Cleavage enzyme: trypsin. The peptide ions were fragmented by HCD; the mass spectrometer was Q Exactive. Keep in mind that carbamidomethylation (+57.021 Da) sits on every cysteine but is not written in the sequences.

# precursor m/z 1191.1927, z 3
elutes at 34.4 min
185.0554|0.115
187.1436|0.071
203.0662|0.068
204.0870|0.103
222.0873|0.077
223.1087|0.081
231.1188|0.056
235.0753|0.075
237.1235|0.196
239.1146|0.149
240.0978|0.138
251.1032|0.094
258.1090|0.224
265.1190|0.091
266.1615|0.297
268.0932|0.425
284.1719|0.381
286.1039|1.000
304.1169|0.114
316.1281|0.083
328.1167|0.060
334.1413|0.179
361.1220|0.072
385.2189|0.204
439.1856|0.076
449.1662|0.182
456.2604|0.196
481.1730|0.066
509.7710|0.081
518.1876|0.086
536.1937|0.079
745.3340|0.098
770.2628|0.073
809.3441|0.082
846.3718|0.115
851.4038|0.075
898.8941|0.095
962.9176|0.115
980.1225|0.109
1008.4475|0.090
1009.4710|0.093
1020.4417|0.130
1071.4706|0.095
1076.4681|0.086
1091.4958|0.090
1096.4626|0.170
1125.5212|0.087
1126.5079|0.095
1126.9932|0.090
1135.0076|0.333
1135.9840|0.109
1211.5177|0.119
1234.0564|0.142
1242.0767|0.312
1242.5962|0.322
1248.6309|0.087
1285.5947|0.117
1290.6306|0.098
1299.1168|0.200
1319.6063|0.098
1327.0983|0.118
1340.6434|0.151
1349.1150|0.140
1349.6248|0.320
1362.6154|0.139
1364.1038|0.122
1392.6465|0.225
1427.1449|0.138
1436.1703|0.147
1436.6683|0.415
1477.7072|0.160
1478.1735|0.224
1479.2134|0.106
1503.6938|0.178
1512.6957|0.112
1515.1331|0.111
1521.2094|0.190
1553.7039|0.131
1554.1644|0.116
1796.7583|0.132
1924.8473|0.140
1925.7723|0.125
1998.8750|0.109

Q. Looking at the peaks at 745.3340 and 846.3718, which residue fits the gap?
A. gap=101.0378; residue=threonine (T); residue mass=101.0477

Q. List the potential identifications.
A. DSTYSM[+15.9949]SSTLTLTKDEYERHNSYTCEATHK
Conf.: 99%

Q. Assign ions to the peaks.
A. b2-18 at 185.0554 | b2 at 203.0662 | y2-18 at 266.1615 | y2 at 284.1719 | b3-18 at 286.1039 | b3 at 304.1169 | internal CEA at 361.1220 | y3 at 385.2189 | internal STYS at 439.1856 | b4-18 at 449.1662 | y4 at 456.2604 | b5-18 at 536.1937 | y6 at 745.3340 | b7-18 at 770.2628 | y7 at 846.3718 | y15(2+) at 962.9176 | y16(2+) at 1020.4417 | y9 at 1096.4626 | y18-17(2+) at 1126.5079 | y18(2+) at 1135.0076 | y20(2+) at 1242.0767 | y22-17(2+) at 1340.6434 | y22(2+) at 1349.1150 | y22(2+)+i at 1349.6248 | y23(2+) at 1392.6465 | y24-18(2+) at 1427.1449 | y24(2+) at 1436.1703 | y24(2+)+i at 1436.6683 | y12 at 1503.6938 | y15 at 1924.8473

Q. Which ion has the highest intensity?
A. The peak at m/z 286.1039 is the ion b3-18, which here means the first 3 residues (DST), charge 1+ after loss of water.